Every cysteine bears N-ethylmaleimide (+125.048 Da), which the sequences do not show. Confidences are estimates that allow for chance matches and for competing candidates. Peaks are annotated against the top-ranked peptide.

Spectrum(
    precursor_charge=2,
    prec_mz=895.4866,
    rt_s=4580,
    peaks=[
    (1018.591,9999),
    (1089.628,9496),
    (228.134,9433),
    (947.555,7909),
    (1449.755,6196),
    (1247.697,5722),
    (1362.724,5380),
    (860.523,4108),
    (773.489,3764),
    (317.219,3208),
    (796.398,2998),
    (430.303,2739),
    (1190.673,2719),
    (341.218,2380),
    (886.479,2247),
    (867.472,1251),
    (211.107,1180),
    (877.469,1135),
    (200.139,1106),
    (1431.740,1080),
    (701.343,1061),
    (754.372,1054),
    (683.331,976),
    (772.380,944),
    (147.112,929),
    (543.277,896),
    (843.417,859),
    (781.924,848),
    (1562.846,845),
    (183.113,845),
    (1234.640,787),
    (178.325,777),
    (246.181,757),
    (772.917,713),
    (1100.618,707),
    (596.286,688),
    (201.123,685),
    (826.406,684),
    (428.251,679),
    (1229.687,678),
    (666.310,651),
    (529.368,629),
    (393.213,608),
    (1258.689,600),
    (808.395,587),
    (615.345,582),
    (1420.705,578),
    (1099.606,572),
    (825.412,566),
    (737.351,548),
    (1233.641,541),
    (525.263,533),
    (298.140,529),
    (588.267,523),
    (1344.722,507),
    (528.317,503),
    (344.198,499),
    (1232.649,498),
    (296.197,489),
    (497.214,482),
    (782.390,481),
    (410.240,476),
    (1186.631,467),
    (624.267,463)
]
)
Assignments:
147.112 y1+ +K
246.181 y2+ +V
317.219 y3+ +A
430.303 y4+ +I
529.368 y5+ +V
773.489 y7+ +PF
860.523 y8+ +S
947.555 y9+ +S
1018.591 y10+ +A
1089.628 y11+ +A
1190.673 y12+ +T
1247.697 y13+ +G
1362.724 y14+ +D
1449.755 y15+ +S
1562.846 y16+ +L
781.924 y16++
228.134 b2+ +LN
341.218 b3+ +L
428.251 b4+ +S
543.277 b5+ +D
701.343 b7+ +GT
772.380 b8+ +A
843.417 b9+ +A
1229.687 y13-H2O+
615.345 y13-H2O++
1344.722 y14-H2O+
1431.740 y15-H2O+
772.917 y16-H2O++
211.107 b2-NH3+
410.240 b4-H2O+
525.263 b5-H2O+
683.331 b7-H2O+
754.372 b8-H2O+
825.412 b9-H2O+
200.139 a2+
886.479 prec-H2O++
183.113 int LS-H2O
201.123 int LS
344.198 int PFV
528.317 int PFVIA
Matches:
  LNLSDGTAASSPFVIAVK	0.99
PTMs: none
Elemental formula: C80H132N20O26
Theoretical neutral mass: 1788.9622 Da
Cleavages seen: 15 of 17
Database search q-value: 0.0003
Precursor neutral mass: 1788.959 Da

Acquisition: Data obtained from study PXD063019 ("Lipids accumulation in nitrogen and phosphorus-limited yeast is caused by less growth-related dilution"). Species listed for the study: Yarrowia lipolytica and Rhodotorula toruloides. Proteins were proteolysed with trypsin. Fragmentation type: HCD.